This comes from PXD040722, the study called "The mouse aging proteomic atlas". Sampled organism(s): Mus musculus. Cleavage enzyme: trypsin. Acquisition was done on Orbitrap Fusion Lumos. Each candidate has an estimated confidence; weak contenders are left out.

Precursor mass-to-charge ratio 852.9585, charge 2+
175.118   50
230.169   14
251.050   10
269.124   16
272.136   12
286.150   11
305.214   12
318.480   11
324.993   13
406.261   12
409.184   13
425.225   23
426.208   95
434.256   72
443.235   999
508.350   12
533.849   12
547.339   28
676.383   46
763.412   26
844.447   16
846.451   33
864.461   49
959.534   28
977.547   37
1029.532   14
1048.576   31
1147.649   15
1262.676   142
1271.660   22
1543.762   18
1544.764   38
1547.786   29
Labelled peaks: 443.235 y4; 1262.676 b9; 426.208 y4-NH3; 434.256 b1; 175.118 y1; 864.461 b5; 676.383 b3; 977.547 b6; 846.451 b5-H2O; 1048.576 b7; 547.339 b2; 959.534 b6-H2O; 763.412 b4; 425.225 y4-H2O; 1271.660 y12; 844.447 precursor-NH3²⁺; 269.124 internal PGN; 1147.649 b8; 1029.532 y10; 406.261 a1; 272.136 y2-NH3; 305.214 whole tag
Leading candidate: (tmtpro)-ELESTIAVDPGNR 0.99
Molecular formula: C66[13C]7H122N18[15N]2O26
Mass error: +0.6 ppm
Matched intensity: 91%
Source protein: D-glutamate cyclase, mitochondrial (Dglucy, Q8BH86)
Taxon: Mus musculus
Neutral mass: 1703.902 Da
Residues the ladder does not order: P10-N12